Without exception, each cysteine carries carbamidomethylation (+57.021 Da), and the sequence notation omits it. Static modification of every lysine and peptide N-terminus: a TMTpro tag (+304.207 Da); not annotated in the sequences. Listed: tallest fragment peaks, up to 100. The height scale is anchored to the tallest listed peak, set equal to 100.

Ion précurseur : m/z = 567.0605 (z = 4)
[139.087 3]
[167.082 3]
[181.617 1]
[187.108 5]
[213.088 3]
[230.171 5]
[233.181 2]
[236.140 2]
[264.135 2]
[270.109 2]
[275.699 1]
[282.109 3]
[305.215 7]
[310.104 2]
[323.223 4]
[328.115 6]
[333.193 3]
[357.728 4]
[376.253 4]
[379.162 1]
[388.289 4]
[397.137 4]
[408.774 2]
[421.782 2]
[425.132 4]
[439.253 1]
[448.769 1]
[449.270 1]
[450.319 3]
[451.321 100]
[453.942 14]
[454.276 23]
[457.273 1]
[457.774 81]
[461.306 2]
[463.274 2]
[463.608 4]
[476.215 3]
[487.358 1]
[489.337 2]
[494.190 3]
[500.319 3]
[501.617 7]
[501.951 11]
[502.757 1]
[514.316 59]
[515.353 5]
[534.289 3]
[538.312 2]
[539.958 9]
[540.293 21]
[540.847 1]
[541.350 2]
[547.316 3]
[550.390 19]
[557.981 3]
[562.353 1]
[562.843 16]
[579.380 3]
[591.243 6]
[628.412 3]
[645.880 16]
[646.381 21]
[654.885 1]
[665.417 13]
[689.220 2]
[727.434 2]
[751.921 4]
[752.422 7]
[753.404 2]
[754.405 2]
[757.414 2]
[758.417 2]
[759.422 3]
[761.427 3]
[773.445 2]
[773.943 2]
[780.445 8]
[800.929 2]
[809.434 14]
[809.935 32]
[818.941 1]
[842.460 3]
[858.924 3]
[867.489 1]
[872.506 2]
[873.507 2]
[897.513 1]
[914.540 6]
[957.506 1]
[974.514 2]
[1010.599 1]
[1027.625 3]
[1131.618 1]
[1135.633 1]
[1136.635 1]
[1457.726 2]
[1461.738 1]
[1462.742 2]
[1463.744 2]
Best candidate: ALRPGDLPPS[Phospho]PDDVK (99%)
PTMs: phosphorylation on S10
Matched intensity: 60%
Backbone bonds with an ion: 11 of 14
Taxon: Mus musculus
Marked peaks: y1 (451.321) | b6++ (457.774) | b7++ (514.316) | b10-H3PO4++ 13C (646.381) | y2 (550.390) | b8++ (562.843) | b10-H3PO4++ (645.880) | b13-H3PO4++ (809.434) | y3 (665.417) | y4 (780.445) | b12-H3PO4++ 13C (752.422) | intact tag (305.215) | int PDD (328.115) | b6 (914.540) | b12-H3PO4++ (751.921) | b3++ (323.223) | b1 (376.253) | int PD (213.088) | b7 (1027.625) | b3-NH3 (628.412) | b2 (489.337) | int PGD (270.109) | int PPS[Phospho]PDD (689.220) | y2++ (275.699) | b6-H2O++ 13C (449.270) | b6-H2O++ (448.769) | b6-NH3 (897.513) | y5++ (439.253) | b7-NH3 (1010.599)

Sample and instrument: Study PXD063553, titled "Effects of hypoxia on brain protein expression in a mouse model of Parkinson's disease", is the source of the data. Sample: Mus musculus. The study tests whether chronic continuous hypoxia (11% oxygen) prevents neurodegeneration in a mouse Parkinson's disease model made by intrastriatal injection of alpha-synuclein preformed fibrils, with alpha-synuclein monomer as the control. Substantia nigra proteomes and phosphoproteomes from four groups (monomer or fibril injection, each under normoxia or hypoxia) were quantified by TMTpro multiplexing. The sample: strain: C57BL/6J; material: substantia nigra; extract: phosphopeptide enrichment (Fe-NTA); method: TMTpro multiplex, Orbitrap LC-MS/MS; mixed conditions: alpha-synuclein monomer or preformed fibril injection, normoxia (21% oxygen) or hypoxia (11% oxygen). Digest: trypsin. Method used for fragmentation: HCD.